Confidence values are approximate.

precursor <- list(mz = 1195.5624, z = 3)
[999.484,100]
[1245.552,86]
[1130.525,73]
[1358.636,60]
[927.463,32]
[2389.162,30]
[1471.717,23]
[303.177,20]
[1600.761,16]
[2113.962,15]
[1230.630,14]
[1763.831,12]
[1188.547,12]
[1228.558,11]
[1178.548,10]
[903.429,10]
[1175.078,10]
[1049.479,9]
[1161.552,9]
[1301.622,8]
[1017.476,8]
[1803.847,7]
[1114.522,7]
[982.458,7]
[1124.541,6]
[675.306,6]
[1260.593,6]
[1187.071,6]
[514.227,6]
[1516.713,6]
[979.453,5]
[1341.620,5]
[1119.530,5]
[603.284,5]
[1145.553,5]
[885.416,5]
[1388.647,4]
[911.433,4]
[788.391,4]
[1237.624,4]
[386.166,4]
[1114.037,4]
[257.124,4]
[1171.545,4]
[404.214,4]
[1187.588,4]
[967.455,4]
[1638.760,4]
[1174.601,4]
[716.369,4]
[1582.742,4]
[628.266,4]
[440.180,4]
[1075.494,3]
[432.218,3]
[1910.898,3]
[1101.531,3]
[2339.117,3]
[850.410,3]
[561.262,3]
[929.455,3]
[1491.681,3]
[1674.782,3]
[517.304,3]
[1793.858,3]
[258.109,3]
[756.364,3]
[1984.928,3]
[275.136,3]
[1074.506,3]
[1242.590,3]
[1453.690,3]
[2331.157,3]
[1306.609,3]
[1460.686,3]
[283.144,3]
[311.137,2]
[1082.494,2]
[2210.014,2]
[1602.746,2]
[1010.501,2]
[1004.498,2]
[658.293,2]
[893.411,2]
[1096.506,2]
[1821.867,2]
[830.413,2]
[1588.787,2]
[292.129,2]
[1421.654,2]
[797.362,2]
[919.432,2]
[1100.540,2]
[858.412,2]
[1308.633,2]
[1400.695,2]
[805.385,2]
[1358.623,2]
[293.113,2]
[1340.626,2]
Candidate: ADAQQNKFNKDQQSAFYEILN[+0.9840]MPNLNEEQR
Reliability: 0.99
Alternative assignments: none
Formula: C153H234N44O54S
Calculated monoisotopic mass: 3583.6638 Da
Share of listed intensity explained: 67%
Backbone bonds with an ion: 23 of 29
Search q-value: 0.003
From protein: Immunoglobulin G-binding protein A (spa, P38507)
Residues: 93-122
Observed mass: 3583.665 Da
Interpreted peaks:
257.124	internal QQ
258.109	b3
283.144	internal FY-CO
293.113	internal YE
303.177	y2
311.137	internal FY
386.166	b4
432.218	y3
440.180	internal FYE
514.227	b5
561.262	y4
628.266	b6
675.306	y5
756.364	b7
788.391	y6
885.416	b8-H2O
903.429	b8
911.433	b16 2+
982.458	y8-NH3
999.484	y8
1017.476	b9
1114.037	b19 2+
1130.525	y9
1161.552	b20-H2O 2+
1242.590	b11-H2O
1245.552	y10
1260.593	b11
1340.626	y11-H2O
1341.620	y22 2+
1358.636	y11
1388.647	b12
1453.690	y12-H2O
1471.717	y12
1516.713	b13
1582.742	y13-H2O
1600.761	y13
1674.782	b15
1763.831	y14
1793.858	a16
1803.847	b16-H2O
1821.867	b16
1910.898	y15
1984.928	b17
2113.962	b18
2210.014	b19-NH3

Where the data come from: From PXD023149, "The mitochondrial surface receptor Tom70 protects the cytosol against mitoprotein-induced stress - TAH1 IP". Biological source: Saccharomyces cerevisiae. The sample: material: cell lysate; extract: GFP-Trap immunoprecipitate. Digestion protease: trypsin. Instrument of acquisition: Q Exactive HF. Fragment m/z values are singly charged equivalents where a charge could be assigned, and as recorded otherwise.